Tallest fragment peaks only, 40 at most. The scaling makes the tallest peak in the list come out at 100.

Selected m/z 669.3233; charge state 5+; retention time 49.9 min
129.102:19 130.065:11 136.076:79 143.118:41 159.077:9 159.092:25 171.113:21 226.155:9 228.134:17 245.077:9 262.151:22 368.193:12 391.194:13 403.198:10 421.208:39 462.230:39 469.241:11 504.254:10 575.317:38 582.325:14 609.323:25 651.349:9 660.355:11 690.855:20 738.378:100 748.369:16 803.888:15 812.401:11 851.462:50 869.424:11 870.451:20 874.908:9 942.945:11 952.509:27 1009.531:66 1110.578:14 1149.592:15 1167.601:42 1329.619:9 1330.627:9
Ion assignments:
mz,ion
870.45,y7
504.25,y8++ +H
609.32,y10++ +PI
690.86,y11++ +Y
748.37,y12++ +D
812.40,y13++ +Q
869.42,y14++ +N
1329.62,b12
129.10,y1-H2O
803.89,y13-NH3++
136.08,imm Y
159.09,imm W
1330.63,b12 M+1
Top candidate: WTTAPKPTMADELYNQDYPIHSVEDRHK [0.90]
Formula: C148H220N40O47S | Calculated mass: 3341.5775 Da | Error: +0.8 ppm | Source protein: Glycine amidinotransferase, mitochondrial (GATM, P50440) | Location: 210-237 | Observed mass: 3341.580 Da | Residues the ladder does not order: W1-E12, L13-Y14, P19-I20, S22-K28

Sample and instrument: Source species: Homo sapiens. The sample: clinical group: histologically normal; time: fetal; material: ovary; extract: basic reversed-phase peptide fractionation; method: basic reversed-phase fractionation, LTQ Orbitrap Elite; fraction: 11. Proteolysis was carried out with trypsin. The peptide ions were fragmented by HCD.